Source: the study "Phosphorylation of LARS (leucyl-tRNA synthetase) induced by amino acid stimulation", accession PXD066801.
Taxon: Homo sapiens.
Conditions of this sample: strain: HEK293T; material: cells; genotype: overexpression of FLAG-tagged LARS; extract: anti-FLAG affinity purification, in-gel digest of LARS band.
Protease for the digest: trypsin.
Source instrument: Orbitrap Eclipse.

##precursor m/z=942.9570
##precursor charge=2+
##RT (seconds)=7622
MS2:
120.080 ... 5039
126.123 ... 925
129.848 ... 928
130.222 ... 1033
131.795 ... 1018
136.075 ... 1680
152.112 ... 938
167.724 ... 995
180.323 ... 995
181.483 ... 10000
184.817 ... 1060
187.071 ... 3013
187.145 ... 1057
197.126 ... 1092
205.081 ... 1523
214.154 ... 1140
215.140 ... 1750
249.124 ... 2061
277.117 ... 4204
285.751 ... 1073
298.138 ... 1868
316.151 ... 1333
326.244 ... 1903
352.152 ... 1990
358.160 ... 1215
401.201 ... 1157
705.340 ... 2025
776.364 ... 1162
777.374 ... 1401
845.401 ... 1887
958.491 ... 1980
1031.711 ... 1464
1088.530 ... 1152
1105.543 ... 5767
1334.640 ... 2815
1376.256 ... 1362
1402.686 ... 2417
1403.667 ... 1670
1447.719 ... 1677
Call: TLSSSTQASLEIDSLFEG 90%
Chemical formula: C80H129N19O33
Calculated mass: 1883.9000 Da
Precursor mass error: -0.3 ppm
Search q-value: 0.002
Protein match: Heat shock 70 kDa protein 1A (HSPA1A, P0DMV8)
Precursor neutral mass: 1883.899 Da
Assigned peaks: 1105.543 is b11, 120.080 is imm. F, 277.117 is internal-FE, 187.071 is y2-H2O, 1402.686 is b14-H2O, 249.124 is internal-FE-CO, 705.340 is b7, 352.152 is y3, 958.491 is b10-H2O, 845.401 is b9-H2O, 298.138 is internal-IDS-H2O, 215.140 is b2, 1403.667 is b14-NH3, 205.081 is y2, 316.151 is internal-IDS, 358.160 is internal-EID, 776.364 is b8, 401.201 is internal-ASLE, 1088.530 is b11-NH3, 197.126 is b2-H2O, 187.145 is a2